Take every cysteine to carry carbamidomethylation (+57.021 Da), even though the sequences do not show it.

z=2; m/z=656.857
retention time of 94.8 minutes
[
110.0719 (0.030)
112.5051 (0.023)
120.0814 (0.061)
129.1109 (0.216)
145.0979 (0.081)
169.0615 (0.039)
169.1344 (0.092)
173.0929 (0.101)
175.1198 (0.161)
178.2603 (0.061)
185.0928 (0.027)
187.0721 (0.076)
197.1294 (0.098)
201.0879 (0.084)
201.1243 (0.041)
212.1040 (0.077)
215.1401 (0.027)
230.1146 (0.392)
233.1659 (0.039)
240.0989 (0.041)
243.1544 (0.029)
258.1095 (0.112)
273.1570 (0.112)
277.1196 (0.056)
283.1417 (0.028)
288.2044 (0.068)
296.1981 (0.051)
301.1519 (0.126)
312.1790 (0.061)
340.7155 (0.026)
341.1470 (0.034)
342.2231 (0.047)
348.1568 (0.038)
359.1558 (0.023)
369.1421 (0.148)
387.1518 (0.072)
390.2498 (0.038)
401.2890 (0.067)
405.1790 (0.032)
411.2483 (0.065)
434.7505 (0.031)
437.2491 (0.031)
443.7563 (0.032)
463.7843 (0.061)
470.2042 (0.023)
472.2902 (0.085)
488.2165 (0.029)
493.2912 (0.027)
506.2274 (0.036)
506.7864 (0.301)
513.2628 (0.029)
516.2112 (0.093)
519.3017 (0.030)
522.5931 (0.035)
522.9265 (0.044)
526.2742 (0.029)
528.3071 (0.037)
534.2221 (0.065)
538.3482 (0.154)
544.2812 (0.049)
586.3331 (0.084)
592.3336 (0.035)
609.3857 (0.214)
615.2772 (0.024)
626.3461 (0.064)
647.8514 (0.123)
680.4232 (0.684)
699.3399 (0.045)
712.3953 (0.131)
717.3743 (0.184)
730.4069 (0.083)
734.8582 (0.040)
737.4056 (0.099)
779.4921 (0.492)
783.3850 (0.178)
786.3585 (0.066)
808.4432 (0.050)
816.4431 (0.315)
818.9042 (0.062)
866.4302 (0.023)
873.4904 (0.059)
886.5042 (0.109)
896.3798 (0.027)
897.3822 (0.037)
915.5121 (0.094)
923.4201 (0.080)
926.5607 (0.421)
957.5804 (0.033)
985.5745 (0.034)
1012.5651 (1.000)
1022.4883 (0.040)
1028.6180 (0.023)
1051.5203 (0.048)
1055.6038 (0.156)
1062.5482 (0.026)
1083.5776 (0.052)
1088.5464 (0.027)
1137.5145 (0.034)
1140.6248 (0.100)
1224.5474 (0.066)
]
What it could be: {"EGAEFVAAHIIR": 0.99}
Modified residues: none
Calculated mass: 1311.6935 Da
Share of listed intensity explained: 45%
Backbone bonds with an ion: 11 of 11
Protein match: Hypothetical conserved protein (RHE_CH03643, Q2K438)
Protein's organism: Rhizobium etli
Neutral mass: 1311.699 Da
Annotated peaks:
175.1198  y1
288.2044  y2
401.2890  y3
538.3482  y4
609.3857  y5
680.4232  y6
340.7155  y6²⁺
779.4921  y7
390.2498  y7²⁺
926.5607  y8
463.7843  y8²⁺
1055.6038  y9
528.3071  y9²⁺
592.3336  y11²⁺
187.0721  b2
258.1095  b3
387.1518  b4
534.2221  b5
513.2628  b10²⁺
519.3017  y9-H2O²⁺
169.0615  b2-H2O
240.0989  b3-H2O
369.1421  b4-H2O
516.2112  b5-H2O
615.2772  b6-H2O
230.1146  a3
359.1558  a4
506.2274  a5
647.8514  parent-H2O²⁺
173.0929  int AE-CO
201.0879  int AE
277.1196  int EF
348.1568  int AEF
405.1790  int GAEF
110.0719  imm(H)
120.0814  imm(F)

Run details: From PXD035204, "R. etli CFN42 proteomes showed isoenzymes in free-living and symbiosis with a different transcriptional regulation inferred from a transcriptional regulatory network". Origin (species): Rhizobium etli CFN 42. Cells lysed in urea/CHAPS, reduced, alkylated with IAA, ethanol-precipitated, lysines chemically acetylated, trypsin-digested, SDC removed; nano-LC-MS/MS on Orbitrap, MaxQuant label-free identification. Experimental condition: strain: CFN42; material: bacteroids from root nodules; setting: symbiosis with Phaseolus vulgaris; time: 18 days post-inoculation. Cleaved with trypsin. Data were collected with HCD fragmentation on LTQ.